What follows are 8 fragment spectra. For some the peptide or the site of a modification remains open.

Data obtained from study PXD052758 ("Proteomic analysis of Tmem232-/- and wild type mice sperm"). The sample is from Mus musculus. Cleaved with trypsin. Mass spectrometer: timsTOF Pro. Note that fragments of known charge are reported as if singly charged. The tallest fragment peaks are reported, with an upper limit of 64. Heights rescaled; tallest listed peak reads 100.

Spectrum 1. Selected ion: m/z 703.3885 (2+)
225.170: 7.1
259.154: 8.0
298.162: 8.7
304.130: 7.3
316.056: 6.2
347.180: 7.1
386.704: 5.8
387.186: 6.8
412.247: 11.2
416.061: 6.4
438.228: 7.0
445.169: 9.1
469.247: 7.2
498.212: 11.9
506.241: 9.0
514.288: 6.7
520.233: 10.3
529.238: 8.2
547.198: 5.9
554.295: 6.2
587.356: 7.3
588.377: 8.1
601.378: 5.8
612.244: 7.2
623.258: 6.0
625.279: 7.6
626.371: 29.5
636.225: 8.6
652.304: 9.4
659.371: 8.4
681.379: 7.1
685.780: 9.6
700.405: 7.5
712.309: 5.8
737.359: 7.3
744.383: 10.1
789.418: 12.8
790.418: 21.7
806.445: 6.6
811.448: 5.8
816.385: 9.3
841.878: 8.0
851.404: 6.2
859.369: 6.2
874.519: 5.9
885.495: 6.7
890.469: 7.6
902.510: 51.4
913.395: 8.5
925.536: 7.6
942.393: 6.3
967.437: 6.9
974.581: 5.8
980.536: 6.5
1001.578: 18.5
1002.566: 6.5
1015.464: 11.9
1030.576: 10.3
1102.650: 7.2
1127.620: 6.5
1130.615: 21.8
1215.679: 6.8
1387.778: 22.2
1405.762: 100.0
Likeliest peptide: RLENLYLVEEK
Conf.: probable
Matched peaks: b5 626.371, b6 789.418, b7 902.510, b8 1001.578, b9 1130.615, y3-H2O 387.186, b6-NH3++ 386.704, b7-NH3 885.495, a7 874.519, precursor 1405.762

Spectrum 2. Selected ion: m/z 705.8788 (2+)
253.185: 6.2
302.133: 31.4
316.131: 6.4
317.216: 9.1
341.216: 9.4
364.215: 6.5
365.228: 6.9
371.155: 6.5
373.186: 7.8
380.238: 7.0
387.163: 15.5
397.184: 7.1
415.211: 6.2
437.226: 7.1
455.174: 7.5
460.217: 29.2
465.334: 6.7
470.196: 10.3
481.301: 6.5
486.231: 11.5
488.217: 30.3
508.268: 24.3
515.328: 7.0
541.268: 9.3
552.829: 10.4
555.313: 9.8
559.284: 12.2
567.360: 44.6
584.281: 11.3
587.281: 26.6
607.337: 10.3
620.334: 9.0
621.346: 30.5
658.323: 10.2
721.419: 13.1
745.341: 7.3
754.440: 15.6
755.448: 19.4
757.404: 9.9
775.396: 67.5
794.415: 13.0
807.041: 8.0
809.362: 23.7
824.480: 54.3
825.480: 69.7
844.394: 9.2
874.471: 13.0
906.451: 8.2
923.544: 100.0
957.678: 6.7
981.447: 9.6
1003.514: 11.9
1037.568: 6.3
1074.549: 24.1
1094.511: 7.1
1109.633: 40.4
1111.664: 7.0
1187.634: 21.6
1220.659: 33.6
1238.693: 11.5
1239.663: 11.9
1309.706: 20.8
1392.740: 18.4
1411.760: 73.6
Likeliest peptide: TAEWVAWHLLGK
Conf.: secure
Matched peaks: y3 317.216, y5 567.360, y7 824.480, y8 923.544, y9 1109.633, y9++ 555.313, y10 1238.693, y11 1309.706, b3 302.133, b4 488.217, b5 587.281, b6 658.323, b7 844.394, b8 981.447, y10-H2O 1220.659, b4-H2O 470.196, a4 460.217, a5 559.284, int. AEW 387.163, int. WHL 437.226, int. AEWV 486.231, int. AWHL 508.268

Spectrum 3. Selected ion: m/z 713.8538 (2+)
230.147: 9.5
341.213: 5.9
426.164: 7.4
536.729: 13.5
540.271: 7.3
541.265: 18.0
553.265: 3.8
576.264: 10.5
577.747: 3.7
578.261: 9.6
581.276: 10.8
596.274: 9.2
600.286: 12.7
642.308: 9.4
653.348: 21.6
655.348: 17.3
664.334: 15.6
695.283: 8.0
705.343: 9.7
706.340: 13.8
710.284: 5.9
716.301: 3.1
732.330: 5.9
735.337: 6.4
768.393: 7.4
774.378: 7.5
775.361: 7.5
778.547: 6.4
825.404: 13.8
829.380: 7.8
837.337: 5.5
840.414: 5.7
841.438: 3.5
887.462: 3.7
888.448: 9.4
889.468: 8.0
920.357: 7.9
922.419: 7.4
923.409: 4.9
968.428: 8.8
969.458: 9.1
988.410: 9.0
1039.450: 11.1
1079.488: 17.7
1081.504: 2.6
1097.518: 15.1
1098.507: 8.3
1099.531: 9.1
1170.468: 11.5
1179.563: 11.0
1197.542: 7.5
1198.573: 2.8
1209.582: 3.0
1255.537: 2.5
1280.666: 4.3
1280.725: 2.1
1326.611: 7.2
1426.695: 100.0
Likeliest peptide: KTTQEADIYETK
Conf.: probable
Matched peaks: y4 540.271, y5 653.348, y6 768.393, y10 1197.542, b2 230.147, b7 774.378, b8 887.462, b10 1179.563, y9-NH3 1079.488, b6-NH3 642.308, b10-H2O++ 581.276, precursor-NH3++ 705.343

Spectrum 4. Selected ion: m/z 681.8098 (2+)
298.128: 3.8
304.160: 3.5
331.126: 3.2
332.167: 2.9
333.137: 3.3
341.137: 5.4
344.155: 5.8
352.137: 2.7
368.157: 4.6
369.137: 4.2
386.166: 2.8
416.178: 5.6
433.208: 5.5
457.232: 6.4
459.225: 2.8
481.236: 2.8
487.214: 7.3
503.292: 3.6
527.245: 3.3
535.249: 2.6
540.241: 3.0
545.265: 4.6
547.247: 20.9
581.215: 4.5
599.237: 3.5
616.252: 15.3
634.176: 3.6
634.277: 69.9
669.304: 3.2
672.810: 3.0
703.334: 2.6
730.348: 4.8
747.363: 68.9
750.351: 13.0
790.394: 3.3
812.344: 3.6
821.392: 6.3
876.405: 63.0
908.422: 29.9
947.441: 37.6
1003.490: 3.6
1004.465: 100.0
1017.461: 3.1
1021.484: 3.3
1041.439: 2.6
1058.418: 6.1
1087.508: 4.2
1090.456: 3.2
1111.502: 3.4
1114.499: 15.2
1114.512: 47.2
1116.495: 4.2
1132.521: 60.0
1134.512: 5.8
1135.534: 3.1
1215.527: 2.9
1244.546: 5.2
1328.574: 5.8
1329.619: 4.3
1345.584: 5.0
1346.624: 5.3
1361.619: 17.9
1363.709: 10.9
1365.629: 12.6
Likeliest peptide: EDKNEISENER
Conf.: favoured
Could also be: EDKENISENER (outside chance)
Matched peaks for the leading candidate: y2 304.160, y4 547.247, y5 634.277, y6 747.363, y7 876.405, b4 487.214, b5 616.252, b5-NH3 599.237, b9-H2O 1041.439, precursor-H2O++ 672.810, int. SEN 331.126

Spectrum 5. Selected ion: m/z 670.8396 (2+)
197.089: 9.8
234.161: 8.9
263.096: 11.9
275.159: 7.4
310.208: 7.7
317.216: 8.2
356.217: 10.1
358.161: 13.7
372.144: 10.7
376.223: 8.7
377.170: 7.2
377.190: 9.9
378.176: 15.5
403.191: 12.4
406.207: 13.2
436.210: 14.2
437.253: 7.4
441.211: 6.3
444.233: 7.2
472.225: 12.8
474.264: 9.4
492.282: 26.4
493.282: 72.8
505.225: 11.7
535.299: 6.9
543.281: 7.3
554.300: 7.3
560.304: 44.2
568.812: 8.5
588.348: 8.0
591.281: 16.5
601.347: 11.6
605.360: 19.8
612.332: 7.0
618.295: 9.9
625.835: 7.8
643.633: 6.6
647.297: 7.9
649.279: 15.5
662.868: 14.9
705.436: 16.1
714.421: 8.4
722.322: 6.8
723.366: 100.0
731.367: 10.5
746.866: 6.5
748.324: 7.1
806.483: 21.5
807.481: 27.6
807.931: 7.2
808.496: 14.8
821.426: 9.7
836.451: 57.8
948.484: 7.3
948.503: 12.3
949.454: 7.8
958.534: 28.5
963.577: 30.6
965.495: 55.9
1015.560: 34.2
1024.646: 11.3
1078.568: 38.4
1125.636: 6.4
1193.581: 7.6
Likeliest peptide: FDLELYNEAVK
Conf.: secure
Matched peaks: y3 317.216, y5 560.304, y6 723.366, y7 836.451, y8 965.495, y9 1078.568, b4 505.225, y5-NH3 543.281, int. LEL 356.217, int. DLE 358.161

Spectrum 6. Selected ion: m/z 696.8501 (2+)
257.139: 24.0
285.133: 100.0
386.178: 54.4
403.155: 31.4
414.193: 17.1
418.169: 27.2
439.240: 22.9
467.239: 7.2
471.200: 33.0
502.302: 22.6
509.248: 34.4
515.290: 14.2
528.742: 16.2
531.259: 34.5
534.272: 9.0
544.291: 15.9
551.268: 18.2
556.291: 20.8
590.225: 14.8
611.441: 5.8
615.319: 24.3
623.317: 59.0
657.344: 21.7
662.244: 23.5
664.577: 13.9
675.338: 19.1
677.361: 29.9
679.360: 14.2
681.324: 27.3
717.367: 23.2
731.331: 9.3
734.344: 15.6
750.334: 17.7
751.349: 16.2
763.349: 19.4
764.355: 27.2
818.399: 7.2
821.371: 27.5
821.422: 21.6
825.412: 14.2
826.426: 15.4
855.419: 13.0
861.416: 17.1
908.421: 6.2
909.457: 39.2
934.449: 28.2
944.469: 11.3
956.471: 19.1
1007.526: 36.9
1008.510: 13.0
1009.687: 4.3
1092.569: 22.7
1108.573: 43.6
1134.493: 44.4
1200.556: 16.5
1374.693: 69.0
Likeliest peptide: FHTVSGSKC[Carbamidomethyl]EIK
Conf.: probable
Matched peaks: y5 677.361, y7 821.422, y9 1007.526, y10 1108.573, y11++ 623.317, b2 285.133, b3 386.178, y4-H2O 531.259, b4-H2O 467.239, b8-H2O 826.426, a2 257.139

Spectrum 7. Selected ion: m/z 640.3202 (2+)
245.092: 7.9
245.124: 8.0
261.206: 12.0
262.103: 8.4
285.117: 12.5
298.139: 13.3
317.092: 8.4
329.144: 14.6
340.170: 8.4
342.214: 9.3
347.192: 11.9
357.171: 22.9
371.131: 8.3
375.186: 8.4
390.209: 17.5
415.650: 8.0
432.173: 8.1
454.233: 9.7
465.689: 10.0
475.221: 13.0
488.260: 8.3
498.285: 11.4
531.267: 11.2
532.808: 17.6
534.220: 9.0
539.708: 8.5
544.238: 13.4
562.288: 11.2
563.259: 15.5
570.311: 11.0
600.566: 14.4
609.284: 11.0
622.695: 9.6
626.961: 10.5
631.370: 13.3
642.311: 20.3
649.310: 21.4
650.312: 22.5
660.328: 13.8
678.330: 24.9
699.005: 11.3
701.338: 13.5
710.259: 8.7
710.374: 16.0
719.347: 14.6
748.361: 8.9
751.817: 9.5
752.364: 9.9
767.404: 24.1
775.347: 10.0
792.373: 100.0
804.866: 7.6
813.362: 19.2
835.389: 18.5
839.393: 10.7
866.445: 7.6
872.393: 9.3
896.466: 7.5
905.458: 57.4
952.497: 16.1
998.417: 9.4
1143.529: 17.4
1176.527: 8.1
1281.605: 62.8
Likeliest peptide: SSSLINATETEK
Conf.: probable
Matched peaks: y6 678.330, y7 792.373, y8 905.458, b3 262.103, b4 375.186, y7-NH3 775.347, a4 347.192

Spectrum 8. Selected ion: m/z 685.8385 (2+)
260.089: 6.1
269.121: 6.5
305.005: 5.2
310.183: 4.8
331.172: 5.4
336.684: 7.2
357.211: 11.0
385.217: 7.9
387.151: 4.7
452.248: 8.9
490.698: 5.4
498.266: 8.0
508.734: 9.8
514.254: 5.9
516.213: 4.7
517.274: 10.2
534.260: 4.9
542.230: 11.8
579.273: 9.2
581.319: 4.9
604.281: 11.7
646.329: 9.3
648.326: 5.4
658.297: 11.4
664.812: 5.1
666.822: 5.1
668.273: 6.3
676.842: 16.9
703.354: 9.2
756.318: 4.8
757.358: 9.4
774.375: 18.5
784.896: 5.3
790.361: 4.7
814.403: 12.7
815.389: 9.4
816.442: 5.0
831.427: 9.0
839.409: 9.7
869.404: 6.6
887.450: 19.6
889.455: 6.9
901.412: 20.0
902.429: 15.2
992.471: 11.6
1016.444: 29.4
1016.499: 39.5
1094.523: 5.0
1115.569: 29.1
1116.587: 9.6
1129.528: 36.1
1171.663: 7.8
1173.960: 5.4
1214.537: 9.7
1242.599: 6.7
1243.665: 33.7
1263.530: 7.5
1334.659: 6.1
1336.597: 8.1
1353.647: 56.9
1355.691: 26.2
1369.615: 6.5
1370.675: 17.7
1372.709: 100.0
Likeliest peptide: QLLDSGVC[Carbamidomethyl]HVDK
Conf.: secure
Matched peaks: y4 498.266, y5 658.297, y6 757.358, y7 814.403, y8 901.412, y9 1016.444, y9++ 508.734, y10 1129.528, y11 1242.599, b4-H2O 452.248, b9-H2O 992.471, b11-NH3++ 604.281, precursor-H2O++ 676.842, precursor 1370.675, int. DSG 260.089